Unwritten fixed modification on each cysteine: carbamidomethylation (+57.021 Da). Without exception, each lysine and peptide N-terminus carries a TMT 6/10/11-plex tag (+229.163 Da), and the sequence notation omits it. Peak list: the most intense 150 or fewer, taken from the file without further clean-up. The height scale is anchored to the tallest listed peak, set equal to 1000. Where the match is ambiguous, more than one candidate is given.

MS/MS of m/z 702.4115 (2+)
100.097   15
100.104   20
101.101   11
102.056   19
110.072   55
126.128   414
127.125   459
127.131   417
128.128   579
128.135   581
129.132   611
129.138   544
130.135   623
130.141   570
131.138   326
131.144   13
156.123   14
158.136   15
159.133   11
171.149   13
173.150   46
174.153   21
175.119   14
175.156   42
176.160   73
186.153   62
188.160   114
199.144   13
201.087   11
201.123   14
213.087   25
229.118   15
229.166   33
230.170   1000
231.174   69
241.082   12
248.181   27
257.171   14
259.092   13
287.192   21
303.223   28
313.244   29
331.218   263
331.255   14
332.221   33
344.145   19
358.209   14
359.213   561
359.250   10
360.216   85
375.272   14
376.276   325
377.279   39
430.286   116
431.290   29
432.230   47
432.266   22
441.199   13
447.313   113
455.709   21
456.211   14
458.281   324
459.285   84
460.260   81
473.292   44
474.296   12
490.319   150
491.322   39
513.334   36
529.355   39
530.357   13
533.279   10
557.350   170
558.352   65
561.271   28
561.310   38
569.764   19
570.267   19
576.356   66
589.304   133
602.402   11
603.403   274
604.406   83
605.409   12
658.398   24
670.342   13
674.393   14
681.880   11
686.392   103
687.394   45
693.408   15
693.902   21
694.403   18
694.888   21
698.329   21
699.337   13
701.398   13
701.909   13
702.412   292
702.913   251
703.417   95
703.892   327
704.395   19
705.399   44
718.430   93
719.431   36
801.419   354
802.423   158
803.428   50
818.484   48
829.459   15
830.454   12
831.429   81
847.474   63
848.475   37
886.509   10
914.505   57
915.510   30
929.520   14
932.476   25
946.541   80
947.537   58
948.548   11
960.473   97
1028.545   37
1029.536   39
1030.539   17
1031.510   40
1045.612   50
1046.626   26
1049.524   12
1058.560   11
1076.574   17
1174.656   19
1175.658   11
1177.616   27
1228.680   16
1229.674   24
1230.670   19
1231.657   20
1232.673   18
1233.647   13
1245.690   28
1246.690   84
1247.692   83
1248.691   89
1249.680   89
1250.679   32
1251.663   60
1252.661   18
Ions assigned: 376.276 [y1] | 490.319 [y2] | 603.403 [y3] | 718.430 [y4] | 847.474 [y5] | 946.541 [y6] | 1045.612 [y7] | 359.213 [b1] | 458.281 [b2] | 557.350 [b3] | 686.392 [b4] | 801.419 [b5] | 914.505 [b6] | 1028.545 [b7] | 359.250 [y1-NH3] | 473.292 [y2-NH3] | 829.459 [y5-H2O] | 929.520 [y6-NH3] | 331.218 [a1] | 430.286 [a2] | 529.355 [a3] | 658.398 [a4] | 886.509 [a6] | 693.408 [parent-H2O++] | 693.902 [parent-NH3++] | 702.412 [parent++] | 171.149 [internal-VV-CO] | 199.144 [internal-VV] | 201.123 [internal-VE-CO] | 229.118 [internal-VE] | 344.145 [internal-VED] | 102.056 [immonium E] | 230.170 [intact tag] | 126.128 [reporter] | 127.125 [reporter] | 127.131 [reporter] | 128.128 [reporter] | 128.135 [reporter] | 129.132 [reporter] | 129.138 [reporter] | 130.135 [reporter] | 130.141 [reporter] | 131.138 [reporter] | 131.144 [reporter] | 231.174 [intact tag isotope] | 332.221 [a1 isotope] | 360.216 [b1 isotope] | 377.279 [y1 isotope] | 431.290 [a2 isotope] | 459.285 [b2 isotope] | 474.296 [y2-NH3 isotope] | 491.322 [y2 isotope] | 530.357 [a3 isotope] | 558.352 [b3 isotope] | 604.406 [y3 isotope] | 605.409 [y3 2nd isotope] | 687.394 [b4 isotope] | 694.403 [parent-NH3++ isotope] | 702.913 [parent++ isotope] | 703.417 [parent++ 2nd isotope] | 719.431 [y4 isotope] | 802.423 [b5 isotope] | 803.428 [b5 2nd isotope] | 848.475 [y5 isotope] | 915.510 [b6 isotope] | 947.537 [y6 isotope] | 948.548 [y6 2nd isotope]
Putative peptide: EVVEDINK, almost certain, 99%
PTMs: only the fixed ones
Chemical formula: C56[13C]8H108N12[15N]2O20
Theoretical neutral mass: 1402.8073 Da
Matched intensity: 79%
Protein match: BAG family molecular chaperone regulator 5 (Bag5, Q8CI32)
Location: 244-251
Neutral mass: 1402.808 Da
Residues the ladder does not order: none

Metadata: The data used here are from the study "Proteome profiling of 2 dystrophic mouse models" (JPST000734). The sample was taken from Mus musculus. The sample: strain: C57BL/6 background; material: tibialis anterior muscle; health: mixed: healthy and Duchenne muscular dystrophy models; time: 16 weeks of age; multiplexed genotypes: wild type, mdx, mdx52 (3 mice each); fraction: IEF fraction 24. The peptides result from digestion with trypsin. The fragmentation method was HCD, and the measurements were made on Q Exactive.